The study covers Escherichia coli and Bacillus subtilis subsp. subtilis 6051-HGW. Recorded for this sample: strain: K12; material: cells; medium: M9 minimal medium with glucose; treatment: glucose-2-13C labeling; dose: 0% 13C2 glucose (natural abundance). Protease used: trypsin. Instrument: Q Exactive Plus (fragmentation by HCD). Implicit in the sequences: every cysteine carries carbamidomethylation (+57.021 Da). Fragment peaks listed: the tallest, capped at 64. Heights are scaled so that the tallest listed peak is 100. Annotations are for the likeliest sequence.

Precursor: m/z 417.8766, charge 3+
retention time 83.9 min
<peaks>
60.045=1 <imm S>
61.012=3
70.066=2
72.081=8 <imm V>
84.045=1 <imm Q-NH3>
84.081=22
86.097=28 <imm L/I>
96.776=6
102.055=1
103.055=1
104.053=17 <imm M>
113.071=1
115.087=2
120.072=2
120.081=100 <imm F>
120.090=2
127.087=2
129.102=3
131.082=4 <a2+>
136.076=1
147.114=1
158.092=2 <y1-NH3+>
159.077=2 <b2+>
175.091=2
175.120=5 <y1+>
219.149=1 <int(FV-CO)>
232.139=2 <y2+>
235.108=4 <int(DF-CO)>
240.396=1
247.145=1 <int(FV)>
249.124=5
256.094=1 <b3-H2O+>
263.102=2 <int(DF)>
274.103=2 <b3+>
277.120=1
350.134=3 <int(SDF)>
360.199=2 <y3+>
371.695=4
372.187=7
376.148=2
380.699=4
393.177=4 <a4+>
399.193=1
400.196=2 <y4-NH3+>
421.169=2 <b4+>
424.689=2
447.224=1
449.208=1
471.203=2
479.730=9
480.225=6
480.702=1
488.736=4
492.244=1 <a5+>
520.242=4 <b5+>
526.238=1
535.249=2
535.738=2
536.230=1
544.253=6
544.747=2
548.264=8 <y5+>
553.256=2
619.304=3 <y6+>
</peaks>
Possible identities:
1) ASDFVLAMGQGR	99%
Elemental formula: C53H86N16O17S | Monoisotopic mass: 1250.6078 Da | Error: +0.2 ppm | Share of listed intensity explained: 64% | Backbone bonds with an ion: 9 of 11 | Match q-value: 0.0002 | Taxon: Escherichia coli | Precursor neutral mass: 1250.608 Da